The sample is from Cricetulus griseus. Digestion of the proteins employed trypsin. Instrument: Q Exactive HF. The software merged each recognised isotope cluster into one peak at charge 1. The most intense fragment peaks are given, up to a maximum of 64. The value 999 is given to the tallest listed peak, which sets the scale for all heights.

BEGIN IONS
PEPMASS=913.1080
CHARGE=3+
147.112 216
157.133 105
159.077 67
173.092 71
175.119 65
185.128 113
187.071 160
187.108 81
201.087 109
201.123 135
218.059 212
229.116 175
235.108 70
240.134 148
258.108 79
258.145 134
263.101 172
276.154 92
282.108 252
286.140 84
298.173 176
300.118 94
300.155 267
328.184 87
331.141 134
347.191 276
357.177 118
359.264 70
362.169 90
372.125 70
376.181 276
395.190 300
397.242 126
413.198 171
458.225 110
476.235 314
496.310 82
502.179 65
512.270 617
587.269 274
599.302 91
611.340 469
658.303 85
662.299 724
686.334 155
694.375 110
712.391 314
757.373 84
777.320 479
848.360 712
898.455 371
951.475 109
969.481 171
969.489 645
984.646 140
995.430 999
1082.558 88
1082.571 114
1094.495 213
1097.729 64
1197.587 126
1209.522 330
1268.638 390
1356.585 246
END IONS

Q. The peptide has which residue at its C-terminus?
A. Residue: lysine (K).

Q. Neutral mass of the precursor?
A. The m/z less the proton mass (1.00728), all multiplied by 3, is 2736.302 Da.

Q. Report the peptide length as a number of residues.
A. Peptide length = 26 residues.

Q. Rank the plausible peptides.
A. DPSLVVTGEALDALFDVFADGEEAEK (confidence 99%)

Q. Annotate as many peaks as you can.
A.
y1+	147.112
y2+	276.154
y3+	347.191
y4+	476.235
y6+	662.299
y7+	777.320
y8+	848.360
y9+	995.430
y10+	1094.495
y11+	1209.522
y12+	1356.585
b3+	300.118
b4+	413.198
b5+	512.270
b6+	611.340
b7+	712.391
b9+	898.455
b10+	969.489
b11+	1082.571
b12+	1197.587
b13+	1268.638
y2-H2O+	258.145
y4-H2O+	458.225
y5-H2O+	587.269
b3-H2O+	282.108
b4-H2O+	395.190
b7-H2O+	694.375
b10-H2O+	951.475
internal AL-CO	157.133
internal TG	159.077
internal EA-CO	173.092
internal AL	185.128
internal GE	187.071
internal EA	201.087
internal SL	201.123
internal LD	229.116
internal FD-CO	235.108
internal GEA	258.108
internal FD	263.101
internal PSL	298.173
internal ALD	300.155
internal FDV	362.169
internal PSLV	397.242
internal PSLVV	496.310

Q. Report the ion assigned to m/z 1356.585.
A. The peak at m/z 1356.585 is assigned to y12+, which represents the last 12 residues (FDVFADGEEAEK), charge 1+.